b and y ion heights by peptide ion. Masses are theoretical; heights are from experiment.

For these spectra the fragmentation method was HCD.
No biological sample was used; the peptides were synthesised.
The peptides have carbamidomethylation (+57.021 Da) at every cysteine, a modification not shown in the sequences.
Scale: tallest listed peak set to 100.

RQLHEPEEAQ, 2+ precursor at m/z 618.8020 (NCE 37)
147.076 45 y1
218.114 24 y2
285.167 6 b2
332.680 24 b5++
347.156 2 y3
381.206 29 b6++
398.251 12 b3
445.728 38 b7++
476.199 1 y4
510.249 30 b8++
535.310 52 b4
545.767 6 b9++
573.251 13 y5
664.353 100 b5
761.405 2 b6
839.353 1 y7
890.448 17 b7
1019.490 21 b8
1090.528 7 b9

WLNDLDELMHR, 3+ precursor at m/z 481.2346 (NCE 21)
156.593 1 y2++
175.119 3 y1
222.113 1 y3++
278.655 4 y4++
300.171 13 b2
312.178 7 y2
343.176 6 y5++
400.690 5 y6++
414.214 1 b3
443.218 16 y3
457.232 8 y7++
514.745 12 y8++
529.241 2 b4
556.302 7 y4
571.767 100 y9++
628.309 51 y10++
634.292 1 b10++
642.325 1 b5
685.345 4 y5
757.352 2 b6
800.372 7 y6
886.394 3 b7
913.456 2 y7
999.478 1 b8
1028.483 1 y8

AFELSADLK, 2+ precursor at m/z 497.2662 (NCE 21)
147.113 3 y1
219.113 75 b2
260.197 10 y2
267.150 1 y5++
323.692 1 y6++
348.155 29 b3
375.224 4 y3
388.213 4 y7++
446.261 8 y4
461.239 7 b4
461.748 20 y8++
533.293 37 y5
548.271 2 b5
619.309 1 b6
646.377 49 y6
734.336 2 b7
775.420 100 y7
847.420 1 b8
922.488 3 y8

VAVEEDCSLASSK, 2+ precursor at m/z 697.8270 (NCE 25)
147.113 12 y1
171.113 74 b2
234.145 16 y2
270.181 36 b3
321.177 32 y3
392.214 23 y4
399.224 25 b4
505.298 7 y5
528.266 16 b5
563.240 9 y10++
592.330 13 y6
612.774 81 y11++
643.293 8 b6
648.293 15 y12++
752.361 23 y7
867.388 46 y8
996.430 91 y9
1125.473 100 y10
1224.541 44 y11
1295.578 10 y12